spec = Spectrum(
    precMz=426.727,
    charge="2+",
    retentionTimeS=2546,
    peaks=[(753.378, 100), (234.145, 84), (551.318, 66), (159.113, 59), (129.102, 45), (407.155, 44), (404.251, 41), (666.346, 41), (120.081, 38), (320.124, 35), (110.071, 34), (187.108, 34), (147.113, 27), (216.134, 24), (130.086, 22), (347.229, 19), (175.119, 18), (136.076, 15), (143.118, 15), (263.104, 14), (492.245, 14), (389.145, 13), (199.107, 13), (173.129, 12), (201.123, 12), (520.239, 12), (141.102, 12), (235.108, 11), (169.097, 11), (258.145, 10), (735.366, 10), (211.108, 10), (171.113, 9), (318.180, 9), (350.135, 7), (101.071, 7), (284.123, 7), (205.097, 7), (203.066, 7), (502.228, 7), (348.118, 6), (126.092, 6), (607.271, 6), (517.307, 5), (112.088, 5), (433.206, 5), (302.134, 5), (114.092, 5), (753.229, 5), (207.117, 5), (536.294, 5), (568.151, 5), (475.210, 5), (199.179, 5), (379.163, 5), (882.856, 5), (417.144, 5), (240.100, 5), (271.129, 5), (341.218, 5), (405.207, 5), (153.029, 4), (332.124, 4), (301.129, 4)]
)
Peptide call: VSDFGLSK
Chance of being right: 99%
Share of listed intensity explained: 76%
Bond coverage: 7 of 7
Residues the ladder does not order: none
Peaks accounted for:
753.378,y7
234.145,y2
551.318,y5
159.113,a2
129.102,y1-18
407.155,internal SDFG
404.251,y4
666.346,y6
120.081,imm(F)
320.124,internal DFG
187.108,b2
147.113,y1
216.134,y2-18
130.086,y1-17
347.229,y3
143.118,internal GL-28
263.104,internal DF
173.129,internal LS-28
201.123,internal LS
235.108,internal DF-28
169.097,b2-18
258.145,internal GLS
735.366,y7-18
171.113,internal GL
318.180,internal FGL
350.135,internal SDF
284.123,b3-18
205.097,internal FG
203.066,internal SD
433.206,internal DFGL
302.134,b3
332.124,internal SDF-18

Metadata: The protease here was trypsin. Instrument and fragmentation method: Q Exactive HF, HCD.